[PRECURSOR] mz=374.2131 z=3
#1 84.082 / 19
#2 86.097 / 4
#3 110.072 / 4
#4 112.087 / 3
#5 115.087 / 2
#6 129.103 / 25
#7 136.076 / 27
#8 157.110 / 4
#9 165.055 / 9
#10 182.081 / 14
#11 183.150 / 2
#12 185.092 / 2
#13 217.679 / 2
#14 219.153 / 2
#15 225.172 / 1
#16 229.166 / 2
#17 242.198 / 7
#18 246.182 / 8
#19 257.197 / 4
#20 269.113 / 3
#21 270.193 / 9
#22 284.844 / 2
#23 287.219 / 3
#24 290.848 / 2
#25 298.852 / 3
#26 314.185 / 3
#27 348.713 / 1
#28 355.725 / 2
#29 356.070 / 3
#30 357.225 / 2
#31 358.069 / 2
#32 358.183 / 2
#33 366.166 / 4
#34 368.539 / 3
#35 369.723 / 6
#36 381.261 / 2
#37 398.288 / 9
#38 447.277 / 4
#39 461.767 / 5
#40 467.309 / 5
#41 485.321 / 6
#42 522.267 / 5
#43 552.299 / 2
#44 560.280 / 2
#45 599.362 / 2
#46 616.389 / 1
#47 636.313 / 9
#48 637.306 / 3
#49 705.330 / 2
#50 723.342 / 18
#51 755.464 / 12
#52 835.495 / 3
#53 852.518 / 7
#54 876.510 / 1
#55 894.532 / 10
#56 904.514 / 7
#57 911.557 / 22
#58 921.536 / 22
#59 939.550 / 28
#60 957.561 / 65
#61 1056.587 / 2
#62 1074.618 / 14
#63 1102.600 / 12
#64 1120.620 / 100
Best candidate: RLKSNRPSY, firm, 99%
Modifications: none | Elemental formula: C48H81N17O14 | Mass error: +2.3 ppm | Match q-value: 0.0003 | Stretches of unproven order: R1-L2
Fragment annotation:
m/z 182.081: y1+
m/z 269.113: y2+
m/z 366.166: y3+
m/z 522.267: y4+
m/z 636.313: y5+
m/z 723.342: y6+
m/z 270.193: b2+
m/z 398.288: b3+
m/z 485.321: b4+
m/z 599.362: b5+
m/z 755.464: b6+
m/z 852.518: b7+
m/z 939.550: b8+
m/z 705.330: y6-H2O+
m/z 381.261: b3-NH3+
m/z 467.309: b4-H2O+
m/z 369.723: b6-NH3++
m/z 835.495: b7-NH3+
m/z 921.536: b8-H2O+
m/z 461.767: b8-NH3++
m/z 242.198: a2+
m/z 911.557: a8+
m/z 368.539: p-NH3+++
m/z 1120.620: p+
m/z 358.183: SNR internal
m/z 84.082: immonium K-NH3
m/z 86.097: immonium L/I
m/z 112.087: immonium R-NH3
m/z 136.076: immonium Y

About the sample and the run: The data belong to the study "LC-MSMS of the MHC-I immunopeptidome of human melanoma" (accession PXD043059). Source organism: Homo sapiens. Conditions of this sample: extract: MHC class I immunoprecipitated peptides. A protease was not used on the sample before the peptides were measured. What were the spectra measured on? orbitrap.